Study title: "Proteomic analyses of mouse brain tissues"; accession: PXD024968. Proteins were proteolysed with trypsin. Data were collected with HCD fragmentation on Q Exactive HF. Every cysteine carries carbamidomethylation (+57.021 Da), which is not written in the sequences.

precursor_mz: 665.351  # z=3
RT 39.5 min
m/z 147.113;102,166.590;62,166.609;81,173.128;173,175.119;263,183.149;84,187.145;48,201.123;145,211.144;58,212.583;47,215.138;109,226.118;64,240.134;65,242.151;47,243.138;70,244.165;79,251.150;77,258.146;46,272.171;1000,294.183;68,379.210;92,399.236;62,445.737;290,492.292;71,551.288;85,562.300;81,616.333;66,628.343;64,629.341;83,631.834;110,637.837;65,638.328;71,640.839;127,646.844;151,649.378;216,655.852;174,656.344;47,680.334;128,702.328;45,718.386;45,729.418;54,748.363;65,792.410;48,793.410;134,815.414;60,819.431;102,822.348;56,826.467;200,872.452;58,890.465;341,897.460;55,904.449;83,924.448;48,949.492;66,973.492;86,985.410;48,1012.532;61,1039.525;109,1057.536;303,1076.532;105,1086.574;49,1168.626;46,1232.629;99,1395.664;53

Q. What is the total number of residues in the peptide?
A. It contains 19 residues.

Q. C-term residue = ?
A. K, that is, lysine.

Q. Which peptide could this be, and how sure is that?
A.
1) VTGVNKYGVGEPLESM(ox)AVK (0.90)

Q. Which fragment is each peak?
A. 147.113 y1, 173.128 a2, 201.123 b2, 240.134 b3-H2O, 258.146 b3, 399.236 int. GVNK, 445.737 y8^2+, 551.288 y5, 616.333 y6-CH4SO, 680.334 y6, 729.418 y7-CH4SO, 793.410 y7, 819.431 b8, 826.467 y8-CH4SO, 872.452 y8-H2O, 890.465 y8, 897.460 y17^2+, 924.448 b18^2+, 1012.532 y10-CH4SO, 1076.532 y10, 1086.574 b11-H2O, 1168.626 y12-CH4SO, 1232.629 y12, 1395.664 y13

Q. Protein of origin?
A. Titin (Ttn, A2ASS6), residues 27746 to 27764.

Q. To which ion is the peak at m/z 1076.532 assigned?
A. m/z 1076.532 is assigned as y10, that is, the last 10 residues (GEPLESMAVK), charge 1+.

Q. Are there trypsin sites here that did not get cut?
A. Total missed: 1 (after K6).